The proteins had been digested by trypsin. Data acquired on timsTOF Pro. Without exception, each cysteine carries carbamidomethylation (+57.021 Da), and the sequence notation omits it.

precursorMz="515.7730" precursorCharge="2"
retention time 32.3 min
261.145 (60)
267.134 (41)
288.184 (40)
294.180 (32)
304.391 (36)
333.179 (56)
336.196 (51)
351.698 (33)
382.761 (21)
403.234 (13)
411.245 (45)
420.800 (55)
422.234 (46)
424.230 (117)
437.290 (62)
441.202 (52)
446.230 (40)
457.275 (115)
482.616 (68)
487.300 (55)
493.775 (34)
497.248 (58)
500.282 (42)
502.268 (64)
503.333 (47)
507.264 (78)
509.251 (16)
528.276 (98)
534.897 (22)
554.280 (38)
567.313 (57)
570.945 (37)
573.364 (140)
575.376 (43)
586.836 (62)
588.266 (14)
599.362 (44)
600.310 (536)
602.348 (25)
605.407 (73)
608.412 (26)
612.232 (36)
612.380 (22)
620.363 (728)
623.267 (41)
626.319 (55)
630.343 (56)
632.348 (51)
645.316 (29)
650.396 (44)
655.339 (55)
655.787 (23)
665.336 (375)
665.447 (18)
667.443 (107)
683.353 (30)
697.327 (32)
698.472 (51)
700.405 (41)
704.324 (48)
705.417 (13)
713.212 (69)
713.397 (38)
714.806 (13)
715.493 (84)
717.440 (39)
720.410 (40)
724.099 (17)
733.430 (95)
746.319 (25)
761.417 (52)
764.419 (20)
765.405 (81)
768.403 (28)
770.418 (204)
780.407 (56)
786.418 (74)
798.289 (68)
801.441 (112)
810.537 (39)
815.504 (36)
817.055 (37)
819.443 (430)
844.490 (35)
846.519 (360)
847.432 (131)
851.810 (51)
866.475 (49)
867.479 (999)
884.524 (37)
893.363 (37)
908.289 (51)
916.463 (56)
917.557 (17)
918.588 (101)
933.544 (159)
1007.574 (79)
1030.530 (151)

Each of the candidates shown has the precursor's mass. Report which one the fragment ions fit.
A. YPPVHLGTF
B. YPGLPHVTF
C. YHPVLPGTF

Which one? B, YPGLPHVTF. The b and y ions that match come to 4 for A, 9 for B and 4 for C.

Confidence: firm, 99%
Explained peaks:
867.479 → y(8)
600.310 → y(5)
665.336 → b(6)
770.418 → y(7)
1030.530 → prec
847.432 → b(8)-H2O
424.230 → b(8)-H2O^2+
528.276 → b(5)
507.264 → prec-NH3^2+
333.179 → b(6)^2+
500.282 → a(5)
267.134 → y(2)
713.397 → y(6)
764.419 → b(7)